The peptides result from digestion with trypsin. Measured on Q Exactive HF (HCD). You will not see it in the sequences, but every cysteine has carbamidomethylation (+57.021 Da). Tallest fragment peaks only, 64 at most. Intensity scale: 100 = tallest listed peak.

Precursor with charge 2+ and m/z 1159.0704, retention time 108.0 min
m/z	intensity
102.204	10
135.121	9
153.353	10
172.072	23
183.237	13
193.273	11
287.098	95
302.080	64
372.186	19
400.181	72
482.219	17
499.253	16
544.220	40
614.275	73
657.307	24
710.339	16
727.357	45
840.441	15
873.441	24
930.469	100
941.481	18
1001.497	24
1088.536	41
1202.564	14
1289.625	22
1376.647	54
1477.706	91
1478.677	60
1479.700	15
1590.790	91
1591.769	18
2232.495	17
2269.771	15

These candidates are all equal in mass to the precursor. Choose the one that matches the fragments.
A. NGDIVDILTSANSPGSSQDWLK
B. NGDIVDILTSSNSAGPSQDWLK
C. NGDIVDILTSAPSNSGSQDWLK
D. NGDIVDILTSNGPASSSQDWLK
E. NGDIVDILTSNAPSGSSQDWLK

Choice B (NGDIVDILTSSNSAGPSQDWLK). Matches (b and y ions) = 12 for A, 17 for B, 12 for C, 12 for D and 12 for E.

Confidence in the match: 99%
Peaks accounted for: 172.072 [b2]; 287.098 [b3]; 372.186 [a4]; 400.181 [b4]; 482.219 [b5-NH3]; 499.253 [b5]; 614.275 [b6]; 710.339 [b7-NH3]; 727.357 [b7]; 840.441 [b8]; 873.441 [y7]; 930.469 [y8]; 941.481 [b9]; 1001.497 [y9]; 1088.536 [y10]; 1202.564 [y11]; 1289.625 [y12]; 1376.647 [y13]; 1477.706 [y14]; 1590.790 [y15]